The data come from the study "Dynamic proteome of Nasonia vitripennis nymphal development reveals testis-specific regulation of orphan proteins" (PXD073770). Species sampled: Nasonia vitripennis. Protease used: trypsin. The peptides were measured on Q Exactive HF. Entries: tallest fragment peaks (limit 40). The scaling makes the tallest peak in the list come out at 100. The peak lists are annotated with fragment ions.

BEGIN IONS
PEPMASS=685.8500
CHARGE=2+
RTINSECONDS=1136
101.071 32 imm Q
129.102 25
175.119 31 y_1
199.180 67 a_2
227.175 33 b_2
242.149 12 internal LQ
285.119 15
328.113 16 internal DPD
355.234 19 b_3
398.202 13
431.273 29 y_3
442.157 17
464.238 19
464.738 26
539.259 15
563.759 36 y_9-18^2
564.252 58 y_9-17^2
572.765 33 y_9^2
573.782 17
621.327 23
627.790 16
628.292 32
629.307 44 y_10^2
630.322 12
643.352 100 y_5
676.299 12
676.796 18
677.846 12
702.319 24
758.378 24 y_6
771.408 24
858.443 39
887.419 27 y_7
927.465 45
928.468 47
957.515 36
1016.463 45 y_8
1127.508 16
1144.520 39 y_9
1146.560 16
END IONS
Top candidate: ILQEEDPDKQR (99%)
Monoisotopic mass: 1369.6838 Da
Error: +1.2 ppm
Bond coverage: 8 of 10
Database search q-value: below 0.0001
Protein: PAT complex subunit CCDC47 (100120546, A0A7M7HIU4)
Protein positions: 434-444
Organism: Nasonia vitripennis
Precursor neutral mass: 1369.685 Da
Stretches of unproven order: P7-D8, K9-Q10